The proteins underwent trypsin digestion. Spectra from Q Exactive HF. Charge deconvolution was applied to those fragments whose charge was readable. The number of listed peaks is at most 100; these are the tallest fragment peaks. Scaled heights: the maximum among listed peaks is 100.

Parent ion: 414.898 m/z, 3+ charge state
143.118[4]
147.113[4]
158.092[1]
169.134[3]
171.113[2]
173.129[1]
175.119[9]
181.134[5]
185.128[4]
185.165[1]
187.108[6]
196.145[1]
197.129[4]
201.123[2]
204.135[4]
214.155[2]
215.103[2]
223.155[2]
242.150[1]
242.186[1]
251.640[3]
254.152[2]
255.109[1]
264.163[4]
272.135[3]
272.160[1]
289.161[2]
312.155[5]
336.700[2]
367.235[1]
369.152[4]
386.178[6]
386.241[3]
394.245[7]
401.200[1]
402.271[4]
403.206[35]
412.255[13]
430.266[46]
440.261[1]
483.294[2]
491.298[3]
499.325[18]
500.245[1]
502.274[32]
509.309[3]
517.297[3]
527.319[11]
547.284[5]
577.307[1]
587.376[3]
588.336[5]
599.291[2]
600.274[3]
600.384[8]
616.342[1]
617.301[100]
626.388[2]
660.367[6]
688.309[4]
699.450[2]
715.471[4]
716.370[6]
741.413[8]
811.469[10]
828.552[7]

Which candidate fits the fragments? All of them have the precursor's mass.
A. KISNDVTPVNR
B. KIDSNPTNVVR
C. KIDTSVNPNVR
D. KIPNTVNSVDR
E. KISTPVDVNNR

Which one? E, KISTPVDVNNR.

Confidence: confident, 99%
Fragment assignments: 175.119 is y1, 289.161 is y2, 403.206 is y3, 502.274 is y4, 251.640 is y4^2+, 617.301 is y5, 716.370 is y6, 242.186 is b2, 430.266 is b4, 527.319 is b5, 264.163 is b5^2+, 626.388 is b6, 741.413 is b7, 158.092 is y1-NH3, 272.135 is y2-NH3, 386.178 is y3-NH3, 599.291 is y5-H2O, 600.274 is y5-NH3, 412.255 is b4-H2O, 509.309 is b5-H2O, 402.271 is a4, 499.325 is a5, 169.134 is internal-PV-CO, 173.129 is internal-IS-CO, 187.108 is internal-VD-CO, 197.129 is internal-PV, 201.123 is internal-IS, 215.103 is internal-VD, 312.155 is internal-PVD